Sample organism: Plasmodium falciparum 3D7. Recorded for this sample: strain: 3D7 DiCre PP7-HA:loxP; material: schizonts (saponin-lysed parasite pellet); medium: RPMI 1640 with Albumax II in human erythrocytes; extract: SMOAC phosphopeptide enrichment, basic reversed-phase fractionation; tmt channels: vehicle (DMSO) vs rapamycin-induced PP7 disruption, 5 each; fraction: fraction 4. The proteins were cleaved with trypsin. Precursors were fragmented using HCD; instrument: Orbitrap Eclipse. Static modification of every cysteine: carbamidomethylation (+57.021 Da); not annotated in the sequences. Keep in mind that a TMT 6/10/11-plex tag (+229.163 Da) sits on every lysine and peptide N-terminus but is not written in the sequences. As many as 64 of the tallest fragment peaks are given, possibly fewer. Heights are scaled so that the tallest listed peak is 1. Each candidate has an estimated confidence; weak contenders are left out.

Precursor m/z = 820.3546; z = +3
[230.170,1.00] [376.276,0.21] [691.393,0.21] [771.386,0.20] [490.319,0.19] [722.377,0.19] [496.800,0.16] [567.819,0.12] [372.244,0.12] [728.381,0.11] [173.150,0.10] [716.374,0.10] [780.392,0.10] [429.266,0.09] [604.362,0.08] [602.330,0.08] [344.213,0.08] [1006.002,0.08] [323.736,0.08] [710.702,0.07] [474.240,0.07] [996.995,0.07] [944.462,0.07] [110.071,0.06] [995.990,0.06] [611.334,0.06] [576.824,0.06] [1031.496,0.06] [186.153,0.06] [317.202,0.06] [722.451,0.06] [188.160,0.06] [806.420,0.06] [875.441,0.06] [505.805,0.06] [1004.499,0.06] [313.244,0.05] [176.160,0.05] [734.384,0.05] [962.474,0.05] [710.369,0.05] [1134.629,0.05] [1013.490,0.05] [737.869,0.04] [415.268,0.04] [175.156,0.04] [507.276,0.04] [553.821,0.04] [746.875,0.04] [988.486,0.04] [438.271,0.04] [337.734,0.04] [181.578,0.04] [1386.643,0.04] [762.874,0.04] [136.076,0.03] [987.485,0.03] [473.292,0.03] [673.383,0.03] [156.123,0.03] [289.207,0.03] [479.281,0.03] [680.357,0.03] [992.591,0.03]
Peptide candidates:
1. SKS[Phospho]NYNSS[Phospho]S[Phospho]DSNNK, low
2. SKS[Phospho]NYNS[Phospho]SS[Phospho]DSNNK, low
3. SKS[Phospho]NYNS[Phospho]S[Phospho]SDSNNK, very low
Protein's organism: Plasmodium falciparum
Labelled peaks (best match):
immonium Y: 136.076
intact tag: 230.170
a1: 289.207
b1: 317.202
b2^2+: 337.734
b3-H3PO4^2+: 372.244
y1: 376.276
b4-H3PO4^2+: 429.266
y2-NH3: 473.292
y2: 490.319
b6-H3PO4^2+: 567.819
y3: 604.362
b7-H3PO4^2+: 611.334
y4-H2O: 673.383
y4: 691.393
y5: 806.420
y6-H3PO4: 875.441
b6-H3PO4: 1134.629